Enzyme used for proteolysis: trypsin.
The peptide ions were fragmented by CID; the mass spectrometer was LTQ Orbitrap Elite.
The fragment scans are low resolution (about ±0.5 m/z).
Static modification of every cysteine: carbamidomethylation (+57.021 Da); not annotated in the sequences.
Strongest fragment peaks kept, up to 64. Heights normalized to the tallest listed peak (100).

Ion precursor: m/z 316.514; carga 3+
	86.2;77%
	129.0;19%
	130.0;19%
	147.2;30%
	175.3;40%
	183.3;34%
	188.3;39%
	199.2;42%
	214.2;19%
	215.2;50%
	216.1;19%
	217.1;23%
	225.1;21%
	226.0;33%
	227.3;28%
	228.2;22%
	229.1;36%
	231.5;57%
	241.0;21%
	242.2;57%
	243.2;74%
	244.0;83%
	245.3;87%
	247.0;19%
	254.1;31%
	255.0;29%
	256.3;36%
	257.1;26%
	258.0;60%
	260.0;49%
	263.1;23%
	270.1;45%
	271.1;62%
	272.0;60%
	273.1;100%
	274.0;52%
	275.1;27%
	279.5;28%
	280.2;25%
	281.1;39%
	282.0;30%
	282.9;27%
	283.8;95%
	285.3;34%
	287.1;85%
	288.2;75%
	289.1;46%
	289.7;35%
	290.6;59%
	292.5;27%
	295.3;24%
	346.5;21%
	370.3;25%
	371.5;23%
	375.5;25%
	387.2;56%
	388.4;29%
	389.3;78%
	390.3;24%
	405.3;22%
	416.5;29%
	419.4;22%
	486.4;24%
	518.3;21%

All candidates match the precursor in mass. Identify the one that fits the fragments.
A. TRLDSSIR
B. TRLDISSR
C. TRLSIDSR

Best fit: A

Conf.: 0.98
Fragment matches: 287.1 b5²⁺, 86.2 immonium L/I, 258.0 b2, 231.5 y4²⁺, 387.2 b7²⁺, 175.3 y1